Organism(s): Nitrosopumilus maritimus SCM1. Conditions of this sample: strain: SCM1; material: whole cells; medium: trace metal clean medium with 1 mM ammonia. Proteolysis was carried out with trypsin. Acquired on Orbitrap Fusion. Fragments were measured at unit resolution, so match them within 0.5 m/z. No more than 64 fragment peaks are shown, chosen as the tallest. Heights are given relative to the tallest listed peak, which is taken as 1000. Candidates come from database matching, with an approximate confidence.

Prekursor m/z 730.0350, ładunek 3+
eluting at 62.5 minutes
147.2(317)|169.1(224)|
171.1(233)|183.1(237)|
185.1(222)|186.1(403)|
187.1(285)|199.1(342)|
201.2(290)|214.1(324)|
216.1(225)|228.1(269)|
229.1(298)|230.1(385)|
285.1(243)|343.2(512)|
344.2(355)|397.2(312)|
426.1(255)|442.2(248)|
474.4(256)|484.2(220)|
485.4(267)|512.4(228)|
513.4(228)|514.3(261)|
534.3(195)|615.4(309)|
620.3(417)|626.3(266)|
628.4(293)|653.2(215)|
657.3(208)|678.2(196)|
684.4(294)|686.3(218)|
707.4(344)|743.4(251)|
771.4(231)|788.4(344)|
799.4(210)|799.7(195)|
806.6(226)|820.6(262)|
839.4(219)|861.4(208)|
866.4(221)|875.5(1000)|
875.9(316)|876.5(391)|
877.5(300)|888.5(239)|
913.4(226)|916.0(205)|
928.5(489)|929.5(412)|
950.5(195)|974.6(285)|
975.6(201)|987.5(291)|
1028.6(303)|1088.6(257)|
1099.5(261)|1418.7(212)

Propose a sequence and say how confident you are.
* ADGSQAQITDLNVSYDIHLK [very strong]

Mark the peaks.
147.2 [y1], 397.2 [y3], 199.1 [y3^2], 788.4 [y6], 875.5 [y7], 974.6 [y8], 1088.6 [y9], 620.3 [y16^3], 230.1 [b5^2], 771.4 [b8], 987.5 [b10], 657.3 [b13^2], 169.1 [b2-H2O], 442.2 [b5-NH3], 485.4 [b10-H2O^2], 216.1 [a3], 743.4 [a8], 975.6 [y8 iso1]

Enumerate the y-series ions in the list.
y1, y3, y6, y7, y8, y9 and y16.

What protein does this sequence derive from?
Uncharacterized protein (Nmar_0627, A9A394), residues 94 to 113.

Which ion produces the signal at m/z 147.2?
The peak at m/z 147.2 comes from y1, that is, the last residue (K), charge 1+.

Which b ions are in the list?
b5, b8, b10 and b13.